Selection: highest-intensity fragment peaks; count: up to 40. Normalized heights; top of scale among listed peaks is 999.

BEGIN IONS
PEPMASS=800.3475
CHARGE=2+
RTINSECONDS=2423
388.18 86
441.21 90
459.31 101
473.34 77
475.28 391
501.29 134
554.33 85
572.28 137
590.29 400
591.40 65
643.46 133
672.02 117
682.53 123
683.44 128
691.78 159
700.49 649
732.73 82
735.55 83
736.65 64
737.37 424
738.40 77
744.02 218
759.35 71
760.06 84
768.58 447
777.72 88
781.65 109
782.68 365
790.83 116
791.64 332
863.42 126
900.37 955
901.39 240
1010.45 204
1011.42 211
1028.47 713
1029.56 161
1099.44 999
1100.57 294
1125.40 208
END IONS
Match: ISGGWAQYM[Oxidation]DGNER (confident)
Modified residues: oxidation on M9; Formula: C67H98N20O24S; Cleavages seen: 9 of 13; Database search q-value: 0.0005; Measured neutral mass: 1598.680 Da
Peak identities:
m/z 475.28: y_4
m/z 590.29: y_5
m/z 737.37: y_6
m/z 900.37: y_7
m/z 1028.47: y_8
m/z 1099.44: y_9
m/z 643.46: y_10²⁺
m/z 672.02: y_11²⁺
m/z 744.02: y_13²⁺
m/z 501.29: b_5
m/z 572.28: b_6
m/z 863.42: b_8
m/z 1010.45: b_9
m/z 1125.40: b_10
m/z 1011.42: y_8-NH3
m/z 554.33: b_6-H2O
m/z 683.44: b_7-NH3
m/z 473.34: a_5
m/z 700.49: y_12²⁺ or b_7
m/z 791.64: p-H2O²⁺
m/z 591.40: y_5 M+1
m/z 738.40: y_6 M+1
m/z 901.39: y_7 M+1
m/z 1029.56: y_8 M+1
m/z 1100.57: y_9 M+1

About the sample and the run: Species sampled: Magallana gigas. Recorded for this sample: material: gill mitochondria. The proteins underwent trypsin digestion. How were the ions fragmented? By CID. Low-resolution MS/MS; allow 0.5 m/z on fragment masses.